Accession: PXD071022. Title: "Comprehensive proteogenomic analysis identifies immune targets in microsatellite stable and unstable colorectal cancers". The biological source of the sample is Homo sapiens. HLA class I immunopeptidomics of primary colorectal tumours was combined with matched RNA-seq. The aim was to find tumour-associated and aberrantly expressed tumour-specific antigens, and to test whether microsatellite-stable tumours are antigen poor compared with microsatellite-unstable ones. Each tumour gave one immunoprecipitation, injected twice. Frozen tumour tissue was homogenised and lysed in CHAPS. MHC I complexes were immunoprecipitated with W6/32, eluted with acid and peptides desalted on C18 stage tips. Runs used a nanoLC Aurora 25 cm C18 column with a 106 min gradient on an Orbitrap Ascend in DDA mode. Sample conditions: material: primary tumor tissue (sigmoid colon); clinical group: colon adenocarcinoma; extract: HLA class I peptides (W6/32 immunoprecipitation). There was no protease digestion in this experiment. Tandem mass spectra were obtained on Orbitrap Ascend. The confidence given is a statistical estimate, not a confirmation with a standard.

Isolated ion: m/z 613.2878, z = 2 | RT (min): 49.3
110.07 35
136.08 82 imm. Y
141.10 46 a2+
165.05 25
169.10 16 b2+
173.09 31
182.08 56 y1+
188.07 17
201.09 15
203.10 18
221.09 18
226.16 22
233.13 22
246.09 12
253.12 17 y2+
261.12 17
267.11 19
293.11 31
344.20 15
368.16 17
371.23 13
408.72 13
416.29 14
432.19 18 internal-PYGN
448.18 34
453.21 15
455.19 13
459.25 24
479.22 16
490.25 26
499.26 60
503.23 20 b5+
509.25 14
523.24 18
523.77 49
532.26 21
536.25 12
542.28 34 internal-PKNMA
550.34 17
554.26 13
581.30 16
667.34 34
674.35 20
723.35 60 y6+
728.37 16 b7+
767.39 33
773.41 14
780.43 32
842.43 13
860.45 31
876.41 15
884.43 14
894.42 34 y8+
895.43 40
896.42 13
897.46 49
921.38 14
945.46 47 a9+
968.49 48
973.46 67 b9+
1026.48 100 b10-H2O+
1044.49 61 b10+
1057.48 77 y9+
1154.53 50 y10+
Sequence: APYGNPKNMAY
Confidence: 0.99
Monoisotopic mass: 1224.5597 Da; Precursor error: +1.1 ppm; Bond coverage: 7 of 10; From protein: Protein FAM168A (FAM168A, Q92567); Residues: 12-22; Organism: Homo sapiens; Stretches of unproven order: G4-N5, P6-K7, N8-M9